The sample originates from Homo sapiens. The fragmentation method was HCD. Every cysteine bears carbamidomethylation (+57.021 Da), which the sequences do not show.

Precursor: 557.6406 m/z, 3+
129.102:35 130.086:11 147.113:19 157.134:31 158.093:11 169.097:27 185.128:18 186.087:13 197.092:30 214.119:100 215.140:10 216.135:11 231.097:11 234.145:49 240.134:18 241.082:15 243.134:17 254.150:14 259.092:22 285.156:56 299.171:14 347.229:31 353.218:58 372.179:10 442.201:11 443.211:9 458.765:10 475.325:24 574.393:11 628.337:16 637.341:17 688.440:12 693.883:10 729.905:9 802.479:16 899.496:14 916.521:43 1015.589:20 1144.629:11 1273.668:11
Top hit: VNAIEEVNNN(deam)VKLLT
Probability: 0.75
Other candidates: VNAIEEVNN(deam)NVKLLT, probability 0.15
Organism: Homo sapiens | Measured neutral mass: 1669.900 Da
Peak labels for the leading candidate:
* 214.119 = b2
* 285.156 = b3
* 916.521 = y8
* 157.134 = internal AI-CO
* 197.092 = b2-NH3
* 259.092 = internal EE
* 1015.589 = y9
* 185.128 = internal AI
* 243.134 = internal IE
* 637.341 = y11(2+)
* 802.479 = y7
* 628.337 = y11-H2O(2+)
* 241.082 = internal EE-H2O
* 899.496 = y8-NH3
* 186.087 = internal NA
* 688.440 = y6
* 1144.629 = y10
* 158.093 = internal NA-CO
* 231.097 = internal EE-CO
* 1273.668 = y11
* 215.140 = y2-H2O
* 693.883 = y12(2+)
* 372.179 = internal IEE
* 458.765 = y8(2+)